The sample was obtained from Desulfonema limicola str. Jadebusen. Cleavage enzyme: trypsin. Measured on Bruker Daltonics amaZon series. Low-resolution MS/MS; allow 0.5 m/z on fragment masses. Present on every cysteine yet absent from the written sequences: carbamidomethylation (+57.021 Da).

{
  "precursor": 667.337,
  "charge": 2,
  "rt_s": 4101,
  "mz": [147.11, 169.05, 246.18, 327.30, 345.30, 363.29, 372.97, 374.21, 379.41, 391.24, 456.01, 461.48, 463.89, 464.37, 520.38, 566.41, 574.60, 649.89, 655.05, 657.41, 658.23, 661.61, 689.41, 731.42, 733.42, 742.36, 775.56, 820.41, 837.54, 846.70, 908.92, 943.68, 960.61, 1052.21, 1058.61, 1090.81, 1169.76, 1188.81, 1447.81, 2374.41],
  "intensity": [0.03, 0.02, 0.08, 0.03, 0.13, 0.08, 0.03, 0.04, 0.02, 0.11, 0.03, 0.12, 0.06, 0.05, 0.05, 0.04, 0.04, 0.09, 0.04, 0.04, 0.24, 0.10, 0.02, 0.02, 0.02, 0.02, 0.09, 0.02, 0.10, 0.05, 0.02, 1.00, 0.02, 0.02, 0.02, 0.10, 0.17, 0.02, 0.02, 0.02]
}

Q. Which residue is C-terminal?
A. K = lysine.

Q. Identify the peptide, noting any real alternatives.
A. EGGFPANSISQVK - confident

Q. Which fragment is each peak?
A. 147.11 = y1, 169.05 = b2-H2O, 246.18 = y2, 363.29 = a4, 379.41 = y7-H2O^2, 391.24 = b4, 461.48 = y4, 658.23 = parent-H2O^2, 661.61 = y6, 742.36 = b8-H2O, 775.56 = y7, 846.70 = y8, 943.68 = y9, 960.61 = b10, 1090.81 = y10, 1169.76 = b12-H2O

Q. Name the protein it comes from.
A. DUF4242 (dnl_37740, A0A975B9F4), residues 69 to 81.

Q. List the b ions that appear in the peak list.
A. b4 and b10.

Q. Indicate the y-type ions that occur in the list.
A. y1, y2, y4, y6, y7, y8, y9 and y10.